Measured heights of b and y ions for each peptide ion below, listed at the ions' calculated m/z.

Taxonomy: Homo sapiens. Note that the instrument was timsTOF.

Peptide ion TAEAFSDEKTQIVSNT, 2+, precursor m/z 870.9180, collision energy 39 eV
321.140 100 y3+
373.172 82 b4+
420.209 59 y4+
520.240 66 b5+
607.272 91 b6+
722.299 39 b7+
851.342 40 b8+
890.494 55 y8+
1134.564 53 y10+
1208.543 51 b11+
1221.596 40 y11+
1321.627 57 b12+
1368.664 40 y12+
1420.695 53 b13+
1439.701 31 y13+

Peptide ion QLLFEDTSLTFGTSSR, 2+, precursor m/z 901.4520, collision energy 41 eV
242.150 90 b2+
349.183 43 y3+
355.234 88 b3+
450.231 83 y4+
502.302 29 b4+
507.252 41 y5+
631.345 36 b5+
654.321 34 y6+
746.372 33 b6+
755.368 100 y7+
847.420 41 b7+
868.452 58 y8+
934.452 33 b8+
955.484 72 y9+
1056.532 21 y10+
1148.583 52 b10+
1171.559 67 y11+
1300.602 36 y12+
1447.670 33 y13+
1453.721 36 b13+
1560.754 51 y14+

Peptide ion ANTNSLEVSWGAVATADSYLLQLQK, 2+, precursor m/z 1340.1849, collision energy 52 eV
388.255 51 y3+
401.178 100 b4+
488.210 55 b5+
516.314 22 y4+
601.294 31 b6+
629.398 42 y5+
730.337 72 b7+
742.482 38 y6+
829.405 92 b8+
905.545 49 y7+
916.437 48 b9+
992.578 38 y8+
1102.516 40 b10+
1107.604 59 y9+
1178.642 62 y10+
1230.575 28 b12+
1279.689 35 y11+
1329.643 49 b13+
1350.726 43 y12+
1400.680 46 b14+
1449.795 30 y13+
1577.853 43 y15+

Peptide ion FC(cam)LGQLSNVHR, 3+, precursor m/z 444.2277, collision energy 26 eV
306.664 26 y5++
308.106 45 b2+
312.178 18 y2+
363.206 25 y6++
411.246 17 y3+
421.190 40 b3+
427.236 30 y7++
455.746 32 y8++
478.212 29 b4+
512.288 39 y9++
525.289 67 y4+
592.304 24 y10++
606.270 35 b5+
612.321 95 y5+
719.354 26 b6+
725.405 100 y6+
853.464 23 y7+
910.485 57 y8+
920.429 18 b8+

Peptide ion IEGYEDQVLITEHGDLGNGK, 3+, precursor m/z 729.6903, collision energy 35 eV
243.134 54 b2+
300.155 23 b3+
375.199 23 y4+
399.199 52 y8++
463.219 15 b4+
488.283 12 y5+
514.244 28 y10++
570.786 31 y11++
592.261 19 b5+
603.310 11 y6+
627.328 100 y12++
660.331 22 y7+
707.288 21 b6+
740.891 33 y14++
797.390 31 y8+
798.405 29 y15++
835.347 21 b7+
862.926 29 y16++
926.433 18 y9+
934.415 9 b8+
944.458 30 y17++
972.969 62 y18++
1020.979 46 b19++
1027.480 23 y10+
1037.490 24 y19++
1047.499 17 b9+
1140.564 36 y11+
1160.583 17 b10+
1253.648 15 y12+
1352.717 11 y13+

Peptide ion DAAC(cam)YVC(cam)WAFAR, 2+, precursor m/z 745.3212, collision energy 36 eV
258.108 17 b3+
393.224 100 y3+
418.139 38 b4+
464.262 71 y4+
581.202 26 b5+
650.341 52 y5+
680.271 56 b6+
810.372 64 y6+
840.302 36 b7+
909.440 63 y7+
1026.381 30 b8+
1072.503 59 y8+
1232.534 61 y9+
1303.571 34 y10+

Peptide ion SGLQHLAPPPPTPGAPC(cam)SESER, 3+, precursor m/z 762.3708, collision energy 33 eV
354.195 15 b7++
391.194 10 y3+
402.722 20 b8++
432.679 38 y7++
451.248 53 b9++
468.198 19 y8++
499.775 34 b10++
523.262 18 b5+
545.235 100 y10++
548.301 31 b11++
595.759 13 y11++
598.825 20 b12++
607.268 20 y5+
636.346 6 b6+
644.285 17 y12++
675.862 12 b14++
692.812 27 y13++
707.383 31 b7+
711.380 44 b15++
741.338 11 y14++
767.299 8 y6+
789.865 14 y15++
804.436 19 b8+
864.352 23 y7+
883.438 16 b18++
901.489 11 b9+
950.455 13 y18++
992.410 10 y9+
998.542 17 b10+
1071.026 22 y20++
1089.463 23 y10+
1190.511 12 y11+
1196.642 7 b12+
1287.563 7 y12+
1350.716 6 b14+
1384.616 20 y13+

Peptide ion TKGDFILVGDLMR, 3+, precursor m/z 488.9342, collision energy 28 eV
306.159 15 y2+
402.198 15 b4+
402.226 9 y7++
419.243 20 y3+
534.270 13 y4+
549.267 22 b5+
591.292 100 y5+
618.326 10 y11++
662.351 24 b6+
690.360 32 y6+
775.435 28 b7+
803.444 17 y7+
874.503 4 b8+
916.528 8 y8+

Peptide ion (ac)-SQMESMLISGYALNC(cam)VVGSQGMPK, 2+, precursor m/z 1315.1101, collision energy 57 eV
375.206 77 y3+
389.149 57 b3+
432.228 70 y4+
518.192 33 b4+
605.224 40 b5+
647.318 30 y6+
704.340 85 y7+
736.264 65 b6+
803.408 28 y8+
849.348 93 b7+
902.476 22 y9+
962.432 55 b8+
1049.464 100 b9+
1062.507 30 y10+
1176.550 18 y11+
1269.549 54 b11+
1289.634 22 y12+
1360.671 37 y13+
1523.734 16 y14+
1567.713 24 b14+
1580.756 53 y15+
1667.788 30 y16+

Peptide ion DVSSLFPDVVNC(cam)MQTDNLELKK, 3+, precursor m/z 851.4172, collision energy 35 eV
215.103 4 b2+
275.208 6 y2+
302.135 8 b3+
388.292 13 y3+
389.167 13 b4+
502.251 26 b5+
517.334 15 y4+
544.801 15 y9++
649.319 9 b6+
744.461 15 y6+
746.372 8 b7+
747.358 5 y12++
796.892 26 y13++
846.426 30 y14++
859.488 10 y7+
903.940 19 y15++
952.466 100 y16++
960.467 4 b9+
960.536 5 y8+
1026.000 41 y17++
1059.536 9 b10+
1082.542 16 y18++
1088.595 8 y9+
1126.058 23 y19++
1169.574 54 y20++
1219.635 7 y10+
1379.666 4 y11+
1592.777 10 y13+

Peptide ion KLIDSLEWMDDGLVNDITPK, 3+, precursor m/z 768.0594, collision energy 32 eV
244.166 44 y2+
345.213 55 y3+
355.270 41 b3+
393.721 34 y7++
450.263 56 y8++
458.297 53 y4+
478.774 31 y9++
493.271 57 b8++
557.329 27 b5+
558.792 44 b9++
573.324 30 y5+
593.801 50 y11++
616.305 39 b10++
659.321 63 y12++
670.413 52 b6+
673.818 43 b11++
687.367 100 y6+
702.329 46 b12++
752.361 80 y13++
758.871 19 b13++
786.436 48 y7+
799.456 66 b7+
808.405 56 b14++
865.427 39 b15++
899.520 26 y8+
922.940 58 b16++
956.541 76 y9+
979.482 65 b17++
985.535 40 b8+
1030.006 35 b18++
1071.568 26 y10+
1078.533 34 b19++
1087.538 29 y19++
1116.576 28 b9+
1186.595 30 y11+
1231.603 21 b10+
1317.635 19 y12+
1346.630 20 b11+
1403.651 26 b12+
1503.715 15 y13+
1516.735 26 b13+
1615.804 22 b14+

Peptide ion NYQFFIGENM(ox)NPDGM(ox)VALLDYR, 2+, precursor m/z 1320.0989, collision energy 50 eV
338.182 34 y2+
406.172 38 b3+
453.209 38 y3+
553.241 36 b4+
566.293 42 y4+
679.377 60 y5+
700.309 100 b5+
750.414 28 y6+
813.393 46 b6+
849.483 24 y7+
1053.540 83 y9+
1265.620 46 y11+
1374.578 90 b11+
1586.658 48 b13+
1640.741 28 y14+

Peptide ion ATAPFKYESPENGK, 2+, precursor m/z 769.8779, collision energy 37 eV
244.129 68 b3+
318.177 40 y3+
544.273 83 y5+
616.345 40 b6+
631.305 60 y6+
760.347 80 y7+
779.409 85 b7+
908.451 51 b8+
923.411 46 y8+
995.483 38 b9+
1051.505 48 y9+
1198.574 63 y10+
1221.579 71 b11+
1392.643 100 b13+